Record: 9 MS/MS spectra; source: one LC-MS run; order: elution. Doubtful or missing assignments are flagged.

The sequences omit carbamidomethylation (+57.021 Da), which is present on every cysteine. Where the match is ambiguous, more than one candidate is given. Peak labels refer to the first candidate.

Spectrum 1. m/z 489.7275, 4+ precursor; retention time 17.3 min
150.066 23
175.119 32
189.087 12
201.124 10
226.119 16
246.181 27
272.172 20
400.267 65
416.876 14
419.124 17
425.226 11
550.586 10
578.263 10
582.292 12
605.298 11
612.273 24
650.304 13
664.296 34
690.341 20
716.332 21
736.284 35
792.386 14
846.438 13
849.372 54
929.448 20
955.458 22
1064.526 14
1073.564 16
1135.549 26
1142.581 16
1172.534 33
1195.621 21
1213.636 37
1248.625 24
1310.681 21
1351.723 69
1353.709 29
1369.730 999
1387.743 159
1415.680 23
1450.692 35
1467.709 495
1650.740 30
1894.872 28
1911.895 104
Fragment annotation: 246.18 [y2], 578.26 [y9-NH3^2], 664.30 [y5], 792.39 [y6], 929.45 [y7], 1172.53 [y9]
Possible sequences:
  LLS(ph)FDKNEHKCEEVK (90%)
Calculated monoisotopic mass: 1954.8860 Da
Residues the ladder does not order: L1-K6, N7-E8, C11-E13, V14-K15

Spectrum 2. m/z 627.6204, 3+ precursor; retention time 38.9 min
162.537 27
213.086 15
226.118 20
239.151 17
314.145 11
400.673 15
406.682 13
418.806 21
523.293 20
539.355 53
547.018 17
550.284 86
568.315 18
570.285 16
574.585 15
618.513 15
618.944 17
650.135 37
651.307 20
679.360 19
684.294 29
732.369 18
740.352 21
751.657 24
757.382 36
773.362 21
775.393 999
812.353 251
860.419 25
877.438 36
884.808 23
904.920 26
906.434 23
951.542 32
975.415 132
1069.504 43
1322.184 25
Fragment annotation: 226.12 [int PQ], 406.68 [b7^2], 550.28 [y5], 684.29 [b6], 757.38 [y7-H2O], 775.39 [y7], 812.35 [b7], 877.44 [b8-H3PO4], 906.43 [y8], 975.42 [b8], 1069.50 [y9]
Possible sequences:
  KSSS(ph)TIQYMPQTNSTK (30%)
  KS(ph)SSTIQYMPQTNSTK (25%)
  KSS(ph)STIQYMPQTNSTK (20%)
  KSSST(ph)IQYMPQTNSTK (15%)
The fragments leave the site open.

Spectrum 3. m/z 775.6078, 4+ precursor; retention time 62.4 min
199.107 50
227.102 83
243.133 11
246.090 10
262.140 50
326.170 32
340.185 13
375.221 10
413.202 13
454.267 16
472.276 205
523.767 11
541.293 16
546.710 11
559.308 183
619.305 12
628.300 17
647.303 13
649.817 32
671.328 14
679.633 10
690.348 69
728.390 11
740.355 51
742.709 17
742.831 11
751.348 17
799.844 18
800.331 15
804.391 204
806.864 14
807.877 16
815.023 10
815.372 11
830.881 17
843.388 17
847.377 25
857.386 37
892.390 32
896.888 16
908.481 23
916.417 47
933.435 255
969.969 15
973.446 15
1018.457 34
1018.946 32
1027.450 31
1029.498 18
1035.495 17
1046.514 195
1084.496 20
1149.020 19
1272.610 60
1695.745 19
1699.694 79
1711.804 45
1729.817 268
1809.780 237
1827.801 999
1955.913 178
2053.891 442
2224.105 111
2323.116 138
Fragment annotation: 199.11 [int TP], 227.10 [int PE], 243.13 [int EL], 246.09 [int NM], 262.14 [y2], 326.17 [int PLD], 340.19 [int PEL], 375.22 [y3], 413.20 [int SPLD], 454.27 [y4-H2O], 472.28 [y4], 523.77 [y9^2], 541.29 [y5-H2O], 559.31 [y5], 628.30 [y11-NH3^2], 671.33 [b7], 690.35 [y6], 740.36 [b8-H3PO4], 742.83 [b14^2], 804.39 [y7], 806.86 [b16^2], 857.39 [b17^2], 916.42 [y8-NH3], 933.44 [y8], 1018.46 [b20-H2O^2], 1018.95 [b20-NH3^2], 1027.45 [b20^2], 1029.50 [y9-NH3], 1046.51 [y9], 1272.61 [y11], 1695.75 [b17-H2O], 1729.82 [b18-H3PO4], 1809.78 [b18-H2O], 1827.80 [b18], 1955.91 [b20-H3PO4], 2053.89 [b20]
Possible sequences:
  KTPEGSAS(ph)PVQGQHGATNPELENMSPLDK (90%)
Calculated monoisotopic mass: 3098.4016 Da
Residues the ladder does not order: K1-A7, S8-H14, G15-A16, P19-E20, D28-K29

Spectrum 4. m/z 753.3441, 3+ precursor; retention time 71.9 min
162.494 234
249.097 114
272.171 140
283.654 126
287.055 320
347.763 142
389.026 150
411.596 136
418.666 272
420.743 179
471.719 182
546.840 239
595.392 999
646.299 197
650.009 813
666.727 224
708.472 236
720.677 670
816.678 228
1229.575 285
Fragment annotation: 249.10 [b2], 272.17 [y2], 595.39 [y5], 708.47 [y6], 720.68 [prec-H3PO4^3]
Possible sequences:
  (pyro)-QHS(ph)LDEHHGNNAM(ox)LPLLPR (60%)

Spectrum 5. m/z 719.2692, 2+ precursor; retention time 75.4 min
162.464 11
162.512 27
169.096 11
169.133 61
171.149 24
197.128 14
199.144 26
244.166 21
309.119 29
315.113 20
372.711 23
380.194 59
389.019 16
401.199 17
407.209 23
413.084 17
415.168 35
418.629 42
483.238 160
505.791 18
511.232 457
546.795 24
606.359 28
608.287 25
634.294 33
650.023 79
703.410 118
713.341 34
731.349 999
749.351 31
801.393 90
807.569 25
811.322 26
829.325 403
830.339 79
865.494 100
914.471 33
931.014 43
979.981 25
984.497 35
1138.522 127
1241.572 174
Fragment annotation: 169.13 [int PV-CO], 197.13 [int PV], 315.11 [b4-H3PO4], 407.21 [y3], 413.08 [b4], 415.17 [y7^2], 511.23 [b6-H3PO4], 608.29 [b7-H3PO4], 634.29 [y6-H3PO4], 731.35 [y7-H3PO4], 811.32 [y7-H2O], 829.33 [y7], 984.50 [y10-H3PO4]
Possible sequences:
  MS(ph)GGPVPSAS(ph)MTR (60%)
  MS(ph)GGPVPS(ph)ASMTR (25%)
The fragments leave the site open.

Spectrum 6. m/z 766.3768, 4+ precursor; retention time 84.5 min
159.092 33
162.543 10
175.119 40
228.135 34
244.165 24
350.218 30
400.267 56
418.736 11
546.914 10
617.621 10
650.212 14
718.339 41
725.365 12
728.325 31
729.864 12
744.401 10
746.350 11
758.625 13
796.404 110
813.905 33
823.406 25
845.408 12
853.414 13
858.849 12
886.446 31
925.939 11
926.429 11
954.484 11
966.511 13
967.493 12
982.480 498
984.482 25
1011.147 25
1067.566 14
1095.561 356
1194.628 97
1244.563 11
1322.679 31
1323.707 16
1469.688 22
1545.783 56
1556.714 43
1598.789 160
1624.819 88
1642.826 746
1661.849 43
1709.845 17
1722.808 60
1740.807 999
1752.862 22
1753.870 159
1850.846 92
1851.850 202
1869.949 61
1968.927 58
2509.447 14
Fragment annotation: 159.09 [W immonium], 175.12 [y1], 228.14 [int VQ], 350.22 [b3], 400.27 [y3], 725.37 [b6], 746.35 [int PDYAWI], 796.40 [b7], 925.94 [y17-H2O^2], 926.43 [y17-NH3^2], 954.48 [a8], 982.48 [b8], 984.48 [y18^2], 1067.57 [a9], 1095.56 [b9], 1194.63 [b10], 1322.68 [b11], 1469.69 [y13], 1545.78 [y15-H3PO4], 1556.71 [y14], 1642.83 [y16-H3PO4], 1722.81 [y16-H2O], 1740.81 [y16], 1850.85 [y17-H2O], 1851.85 [y17-NH3], 1869.95 [y18-H3PO4]
Possible sequences:
  LVHPDYAWIVQPSSGAAYERPGTS(ph)PKR (70%)
  LVHPDYAWIVQPSSGAAYERPGT(ph)SPKR (5%)
  LVHPDYAWIVQPSS(ph)GAAYERPGTSPKR (5%)
The fragments leave the site open.

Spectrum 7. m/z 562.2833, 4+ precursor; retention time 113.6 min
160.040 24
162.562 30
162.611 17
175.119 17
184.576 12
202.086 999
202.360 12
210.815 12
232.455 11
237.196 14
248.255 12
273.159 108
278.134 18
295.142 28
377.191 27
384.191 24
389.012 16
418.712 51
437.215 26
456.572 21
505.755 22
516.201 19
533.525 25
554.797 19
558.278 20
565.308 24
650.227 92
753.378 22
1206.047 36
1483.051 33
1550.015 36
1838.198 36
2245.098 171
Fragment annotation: 175.12 [y1], 273.16 [a3], 377.19 [y6^2], 384.19 [b7^2], 437.22 [y3], 533.53 [y18^4], 554.80 [y9^2], 565.31 [y4], 753.38 [y6]
Possible sequences:
  DGKTLHDELEIIEGMKFDR (90%)
Calculated monoisotopic mass: 2245.1049 Da
Residues the ladder does not order: G2-D7, E8-E10, I11-E13, G14-M15, F17-D18

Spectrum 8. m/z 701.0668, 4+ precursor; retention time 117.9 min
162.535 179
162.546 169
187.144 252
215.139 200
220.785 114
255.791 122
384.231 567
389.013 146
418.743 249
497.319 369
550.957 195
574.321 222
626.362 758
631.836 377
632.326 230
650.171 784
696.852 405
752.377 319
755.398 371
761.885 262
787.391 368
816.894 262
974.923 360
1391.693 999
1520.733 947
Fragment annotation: 384.23 [b3], 418.74 [y8-NH3^2], 497.32 [b4], 574.32 [y10^2], 626.36 [b5], 631.84 [y11^2], 752.38 [y13-NH3^2], 755.40 [b6], 816.89 [y14-NH3^2], 974.92 [y17-H3PO4^2], 1391.69 [y12], 1520.73 [y13]
Possible sequences:
  RNLLEEDS(ph)DEEEDFFLRGPTGPR (90%)
Calculated monoisotopic mass: 2800.2341 Da
Residues the ladder does not order: R1-L3, D7-E10, F14-R23

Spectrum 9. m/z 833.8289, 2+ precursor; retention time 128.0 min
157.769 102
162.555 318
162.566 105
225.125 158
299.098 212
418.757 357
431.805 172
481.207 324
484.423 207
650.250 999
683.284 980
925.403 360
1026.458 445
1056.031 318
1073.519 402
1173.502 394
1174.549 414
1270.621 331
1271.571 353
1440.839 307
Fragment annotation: 299.10 [b3-H3PO4], 481.21 [y4], 683.28 [y6], 925.40 [y8], 1026.46 [y9]
Possible sequences:
  DS(ph)NPFTEIAMSSCK (90%)
Calculated monoisotopic mass: 1665.6416 Da
Residues the ladder does not order: D1-F5, E7-I8, A9-M10, S11-K14

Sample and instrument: The sample was obtained from Carassius carassius. Experimental condition: material: brain; extract: phosphopeptides (TiO2 enrichment). Proteolysis: trypsin. Instrument: Q Exactive.